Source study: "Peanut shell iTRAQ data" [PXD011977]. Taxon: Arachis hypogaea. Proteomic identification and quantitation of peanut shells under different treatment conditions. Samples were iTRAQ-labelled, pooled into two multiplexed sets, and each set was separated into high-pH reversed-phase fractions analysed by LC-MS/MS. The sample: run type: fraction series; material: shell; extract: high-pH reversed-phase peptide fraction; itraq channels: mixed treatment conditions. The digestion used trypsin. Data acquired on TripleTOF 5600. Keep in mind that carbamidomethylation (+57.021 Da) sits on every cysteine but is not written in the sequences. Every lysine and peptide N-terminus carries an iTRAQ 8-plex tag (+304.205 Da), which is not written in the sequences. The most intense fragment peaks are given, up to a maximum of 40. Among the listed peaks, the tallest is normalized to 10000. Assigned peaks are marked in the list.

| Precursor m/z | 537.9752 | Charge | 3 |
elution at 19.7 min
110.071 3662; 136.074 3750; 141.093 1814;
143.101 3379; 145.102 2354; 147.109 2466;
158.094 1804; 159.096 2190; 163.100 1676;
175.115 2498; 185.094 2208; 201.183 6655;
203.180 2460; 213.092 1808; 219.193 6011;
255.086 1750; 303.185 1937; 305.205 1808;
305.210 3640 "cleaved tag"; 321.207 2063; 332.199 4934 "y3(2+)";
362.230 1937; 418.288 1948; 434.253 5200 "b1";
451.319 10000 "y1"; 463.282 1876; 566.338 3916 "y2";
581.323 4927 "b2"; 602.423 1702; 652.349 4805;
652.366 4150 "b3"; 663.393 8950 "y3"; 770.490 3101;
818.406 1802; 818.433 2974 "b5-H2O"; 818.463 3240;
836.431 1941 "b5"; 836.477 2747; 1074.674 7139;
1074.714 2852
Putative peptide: EFAPSIPDK
Match probability: 99%
Not ruled out: nothing close
Modified residues: only the fixed ones
Precursor error: -5.7 ppm
Share of listed intensity explained: 37%
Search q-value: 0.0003
Neutral mass: 1610.904 Da